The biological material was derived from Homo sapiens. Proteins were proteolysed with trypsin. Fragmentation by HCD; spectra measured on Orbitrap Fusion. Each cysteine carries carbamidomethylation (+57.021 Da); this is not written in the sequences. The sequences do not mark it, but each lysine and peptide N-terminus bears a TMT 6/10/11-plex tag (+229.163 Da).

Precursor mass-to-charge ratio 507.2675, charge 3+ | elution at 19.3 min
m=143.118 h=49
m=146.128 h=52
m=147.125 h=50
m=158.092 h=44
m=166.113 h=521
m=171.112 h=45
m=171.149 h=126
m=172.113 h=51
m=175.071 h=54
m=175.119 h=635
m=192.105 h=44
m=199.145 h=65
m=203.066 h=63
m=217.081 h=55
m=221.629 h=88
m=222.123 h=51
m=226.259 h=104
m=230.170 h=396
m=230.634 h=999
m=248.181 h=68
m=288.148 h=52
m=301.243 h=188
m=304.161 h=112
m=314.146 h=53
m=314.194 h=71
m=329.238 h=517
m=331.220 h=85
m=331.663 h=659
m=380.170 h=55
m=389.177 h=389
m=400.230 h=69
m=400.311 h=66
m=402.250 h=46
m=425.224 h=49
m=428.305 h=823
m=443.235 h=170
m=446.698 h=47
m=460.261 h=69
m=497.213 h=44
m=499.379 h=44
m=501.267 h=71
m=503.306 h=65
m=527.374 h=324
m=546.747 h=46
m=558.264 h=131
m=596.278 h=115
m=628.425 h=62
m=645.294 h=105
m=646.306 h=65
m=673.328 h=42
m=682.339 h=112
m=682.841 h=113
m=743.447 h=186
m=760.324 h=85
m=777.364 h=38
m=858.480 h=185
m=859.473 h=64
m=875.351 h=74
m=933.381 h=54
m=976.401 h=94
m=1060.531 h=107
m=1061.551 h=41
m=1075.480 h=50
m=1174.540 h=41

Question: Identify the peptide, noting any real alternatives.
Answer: VVVTDDSDERR
Chance of being right: 0.99

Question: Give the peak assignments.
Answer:
158.092	y(1)-17
166.113	y(2)(2+)
171.149	int VV-28
175.071	int DS-28
175.119	y(1)
199.145	int VV
203.066	int DS
217.081	int TD
221.629	y(3)-18(2+)
222.123	y(3)-17(2+)
230.170	tag ion
230.634	y(3)(2+)
288.148	y(4)(2+)
301.243	a(1)
314.194	y(2)-17
329.238	b(1)
331.220	y(2)
331.663	y(5)(2+)
380.170	y(6)-18(2+)
389.177	y(6)(2+)
400.311	a(2)
428.305	b(2)
443.235	y(3)-17
460.261	y(3)
497.213	y(8)(2+)
499.379	a(3)
501.267	p-18(3+)
527.374	b(3)
546.747	y(9)(2+)
558.264	y(4)-17
596.278	y(10)(2+)
628.425	b(4)
645.294	y(5)-17
743.447	b(5)
760.324	y(6)-17
858.480	b(6)
875.351	y(7)-17
976.401	y(8)-17
1060.531	b(8)
1174.540	y(10)-17